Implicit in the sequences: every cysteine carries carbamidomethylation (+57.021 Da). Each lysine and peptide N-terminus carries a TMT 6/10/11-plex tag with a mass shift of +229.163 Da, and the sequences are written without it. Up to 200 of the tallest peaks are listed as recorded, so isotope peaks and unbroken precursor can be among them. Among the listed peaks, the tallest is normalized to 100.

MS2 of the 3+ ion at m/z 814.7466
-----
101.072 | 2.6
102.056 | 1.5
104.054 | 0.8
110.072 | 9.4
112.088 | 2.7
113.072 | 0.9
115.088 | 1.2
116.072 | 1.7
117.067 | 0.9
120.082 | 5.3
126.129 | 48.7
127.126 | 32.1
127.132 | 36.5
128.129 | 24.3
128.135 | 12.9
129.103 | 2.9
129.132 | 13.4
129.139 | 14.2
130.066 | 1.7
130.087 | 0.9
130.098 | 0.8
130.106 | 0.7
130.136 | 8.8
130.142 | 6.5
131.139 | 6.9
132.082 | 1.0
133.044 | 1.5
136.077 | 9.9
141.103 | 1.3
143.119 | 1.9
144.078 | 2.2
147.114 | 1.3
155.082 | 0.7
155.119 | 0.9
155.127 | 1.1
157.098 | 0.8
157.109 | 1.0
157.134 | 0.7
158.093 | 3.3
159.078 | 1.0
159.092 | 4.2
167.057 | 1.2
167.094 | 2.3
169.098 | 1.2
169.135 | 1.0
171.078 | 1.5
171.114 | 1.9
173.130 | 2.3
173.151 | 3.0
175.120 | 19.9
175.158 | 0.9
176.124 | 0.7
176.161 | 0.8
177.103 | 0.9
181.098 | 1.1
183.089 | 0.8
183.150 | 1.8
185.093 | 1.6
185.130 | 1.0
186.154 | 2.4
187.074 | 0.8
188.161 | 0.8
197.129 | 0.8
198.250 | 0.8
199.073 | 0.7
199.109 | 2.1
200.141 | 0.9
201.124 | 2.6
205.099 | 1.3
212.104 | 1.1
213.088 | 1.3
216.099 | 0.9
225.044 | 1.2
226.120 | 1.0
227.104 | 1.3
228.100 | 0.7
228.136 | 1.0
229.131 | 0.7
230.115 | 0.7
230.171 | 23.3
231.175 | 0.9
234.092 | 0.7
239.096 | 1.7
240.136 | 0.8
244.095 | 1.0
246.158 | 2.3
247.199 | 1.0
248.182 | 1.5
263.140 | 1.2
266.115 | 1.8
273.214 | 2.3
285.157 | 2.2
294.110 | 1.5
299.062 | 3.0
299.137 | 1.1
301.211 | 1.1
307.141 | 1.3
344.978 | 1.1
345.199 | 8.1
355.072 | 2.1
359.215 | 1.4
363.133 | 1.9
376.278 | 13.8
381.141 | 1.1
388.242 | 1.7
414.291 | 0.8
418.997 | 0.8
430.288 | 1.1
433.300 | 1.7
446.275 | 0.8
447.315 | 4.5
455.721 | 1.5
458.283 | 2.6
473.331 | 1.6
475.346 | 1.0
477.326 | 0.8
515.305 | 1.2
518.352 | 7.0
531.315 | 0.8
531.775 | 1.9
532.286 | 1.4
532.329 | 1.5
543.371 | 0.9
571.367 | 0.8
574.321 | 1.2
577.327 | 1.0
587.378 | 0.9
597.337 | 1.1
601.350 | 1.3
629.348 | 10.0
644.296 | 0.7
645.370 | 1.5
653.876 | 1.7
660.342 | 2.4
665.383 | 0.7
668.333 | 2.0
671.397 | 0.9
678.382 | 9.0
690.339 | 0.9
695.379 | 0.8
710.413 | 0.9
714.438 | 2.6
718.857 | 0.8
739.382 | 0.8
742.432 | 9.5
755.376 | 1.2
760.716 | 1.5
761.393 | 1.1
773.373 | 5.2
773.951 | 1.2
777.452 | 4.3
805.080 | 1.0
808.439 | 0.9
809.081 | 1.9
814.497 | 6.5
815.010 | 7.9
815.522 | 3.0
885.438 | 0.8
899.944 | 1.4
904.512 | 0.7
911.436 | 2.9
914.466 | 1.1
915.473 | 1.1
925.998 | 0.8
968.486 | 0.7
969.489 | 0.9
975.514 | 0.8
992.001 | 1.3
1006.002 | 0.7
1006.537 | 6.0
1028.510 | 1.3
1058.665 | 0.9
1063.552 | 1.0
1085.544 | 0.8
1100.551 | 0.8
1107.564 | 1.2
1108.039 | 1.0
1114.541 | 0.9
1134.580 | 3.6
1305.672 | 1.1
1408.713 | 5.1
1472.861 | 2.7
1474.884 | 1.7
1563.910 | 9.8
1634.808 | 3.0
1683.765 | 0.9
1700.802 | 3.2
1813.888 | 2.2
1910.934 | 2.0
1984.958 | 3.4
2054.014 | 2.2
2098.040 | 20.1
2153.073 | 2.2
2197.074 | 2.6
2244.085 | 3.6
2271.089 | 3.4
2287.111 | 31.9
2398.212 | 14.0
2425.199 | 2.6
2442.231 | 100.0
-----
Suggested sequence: not identified

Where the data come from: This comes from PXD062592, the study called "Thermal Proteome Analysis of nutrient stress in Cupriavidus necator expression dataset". The sample comes from Cupriavidus necator H16. Digestion enzyme: trypsin. Data acquired on Q Exactive. Charge deconvolution was applied to those fragments whose charge was readable.